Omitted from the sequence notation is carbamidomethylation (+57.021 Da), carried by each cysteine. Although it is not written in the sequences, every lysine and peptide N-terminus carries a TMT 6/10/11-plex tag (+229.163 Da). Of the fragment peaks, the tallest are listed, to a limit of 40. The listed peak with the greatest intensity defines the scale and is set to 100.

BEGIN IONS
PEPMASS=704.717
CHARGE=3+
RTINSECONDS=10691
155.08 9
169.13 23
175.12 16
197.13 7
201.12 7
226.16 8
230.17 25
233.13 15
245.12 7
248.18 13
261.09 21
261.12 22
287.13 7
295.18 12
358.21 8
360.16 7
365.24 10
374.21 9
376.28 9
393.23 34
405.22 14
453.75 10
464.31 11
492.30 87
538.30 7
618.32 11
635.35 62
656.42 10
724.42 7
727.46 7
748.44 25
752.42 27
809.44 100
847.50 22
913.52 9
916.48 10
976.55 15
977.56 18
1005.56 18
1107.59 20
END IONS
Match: YVPYGPVMEVLPYLSR
Estimated confidence: 0.99
Other candidates: none found
Mods: only the fixed ones
Intensity explained: 86%
From protein: Proline dehydrogenase 1, mitochondrial (PRODH, O43272)
Organism: Homo sapiens
Observed mass: 2111.129 Da
Order taken from the database: P3-Y4, P6-V7, Y13-S15
Matched peaks:
175.12 → y(1)
538.30 → y(4)
635.35 → y(5)
748.44 → y(6)
847.50 → y(7)
976.55 → y(8)
1107.59 → y(9)
393.23 → b(1)
492.30 → b(2)
752.42 → b(4)
809.44 → b(5)
1005.56 → b(7)
245.12 → y(2)-NH3
358.21 → y(3)-NH3
618.32 → y(5)-NH3
365.24 → a(1)
464.31 → a(2)
724.42 → a(4)
155.08 → internal-GP
169.13 → internal-VP-CO
197.13 → internal-VP
201.12 → internal-LS
233.13 → internal-PY-CO
261.09 → internal-ME
261.12 → internal-PY
360.16 → internal-VME
374.21 → internal-LPY
230.17 → whole tag
977.56 → y(8) M+1

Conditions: The sample derives from Homo sapiens. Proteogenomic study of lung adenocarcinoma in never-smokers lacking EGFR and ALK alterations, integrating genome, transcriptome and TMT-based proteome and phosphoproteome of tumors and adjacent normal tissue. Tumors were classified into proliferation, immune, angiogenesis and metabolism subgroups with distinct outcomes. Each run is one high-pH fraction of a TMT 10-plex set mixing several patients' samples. Protease for the digest: trypsin. Instrument used: Q Exactive. Fragmentation used: HCD.